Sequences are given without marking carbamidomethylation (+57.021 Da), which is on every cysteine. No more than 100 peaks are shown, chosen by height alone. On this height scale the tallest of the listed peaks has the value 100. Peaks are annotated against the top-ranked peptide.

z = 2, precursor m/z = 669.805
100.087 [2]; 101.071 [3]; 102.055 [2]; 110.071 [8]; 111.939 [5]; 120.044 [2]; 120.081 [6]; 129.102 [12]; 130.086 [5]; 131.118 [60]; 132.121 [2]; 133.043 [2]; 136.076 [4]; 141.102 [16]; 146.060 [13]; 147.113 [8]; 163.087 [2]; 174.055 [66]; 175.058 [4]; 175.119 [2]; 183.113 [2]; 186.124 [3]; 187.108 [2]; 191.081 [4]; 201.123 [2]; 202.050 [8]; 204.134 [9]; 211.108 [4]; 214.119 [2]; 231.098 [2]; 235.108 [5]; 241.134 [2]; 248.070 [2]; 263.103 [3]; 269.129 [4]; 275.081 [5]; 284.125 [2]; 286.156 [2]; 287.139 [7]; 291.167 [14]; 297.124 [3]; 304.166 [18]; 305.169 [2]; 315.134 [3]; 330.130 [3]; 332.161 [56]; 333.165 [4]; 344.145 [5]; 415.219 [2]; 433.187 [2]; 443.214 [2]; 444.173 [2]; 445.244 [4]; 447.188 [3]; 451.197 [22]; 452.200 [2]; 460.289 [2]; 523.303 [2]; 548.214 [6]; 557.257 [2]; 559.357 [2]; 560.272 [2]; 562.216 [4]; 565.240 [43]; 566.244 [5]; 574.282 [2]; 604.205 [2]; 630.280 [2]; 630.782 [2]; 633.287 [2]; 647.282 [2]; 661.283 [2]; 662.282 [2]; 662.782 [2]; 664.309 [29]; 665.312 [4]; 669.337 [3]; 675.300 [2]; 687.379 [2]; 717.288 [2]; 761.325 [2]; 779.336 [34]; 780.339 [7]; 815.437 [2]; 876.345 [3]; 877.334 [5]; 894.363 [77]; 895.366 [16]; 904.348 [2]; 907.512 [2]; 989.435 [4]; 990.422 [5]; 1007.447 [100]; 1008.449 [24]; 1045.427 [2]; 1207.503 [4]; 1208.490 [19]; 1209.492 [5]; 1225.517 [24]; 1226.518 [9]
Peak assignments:
* 147.113 = y1
* 204.134 = y2
* 291.167 = y3
* 451.197 = y4
* 565.240 = y5
* 664.309 = y6
* 779.336 = y7
* 894.363 = y8
* 1007.447 = y9
* 1225.517 = y10
* 332.161 = b2
* 445.244 = b3
* 560.272 = b4
* 675.300 = b5
* 129.102 = y1-H2O
* 130.086 = y1-NH3
* 186.124 = y2-H2O
* 187.108 = y2-NH3
* 433.187 = y4-H2O
* 548.214 = y5-NH3
* 647.282 = y6-NH3
* 761.325 = y7-H2O
* 876.345 = y8-H2O
* 877.334 = y8-NH3
* 989.435 = y9-H2O
* 990.422 = y9-NH3
* 1207.503 = y10-H2O
* 1208.490 = y10-NH3
* 304.166 = a2
* 214.119 = internal VN
* 248.070 = internal CS
* 275.081 = internal NC
* 330.130 = internal DDV
* 344.145 = internal LDD
* 443.214 = internal LDDV
* 444.173 = internal DDVN
* 447.188 = internal W[+31.9898]LD
* 562.216 = internal W[+31.9898]LDD
* 133.043 = C(cam) immonium
* 305.169 = a2 iso1
* 333.165 = b2 iso1
* 452.200 = y4 iso1
* 566.244 = y5 iso1
* 665.312 = y6 iso1
* 780.339 = y7 iso1
* 895.366 = y8 iso1
* 1008.449 = y9 iso1
* 1209.492 = y10-NH3 iso1
* 1226.518 = y10 iso1
Peptide call: IW[+31.9898]LDDVNCSGK
How sure: 90%
Modified residues: dioxidation on W2 | Calculated mass: 1337.5922 Da | Cleavages seen: 10 of 10 | Species: Mus musculus | Measured neutral mass: 1337.595 Da

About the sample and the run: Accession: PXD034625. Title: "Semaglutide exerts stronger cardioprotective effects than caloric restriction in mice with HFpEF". Sampled organism(s): Mus musculus. The peptides come from proteins digested with trypsin. Fragmentation type: HCD.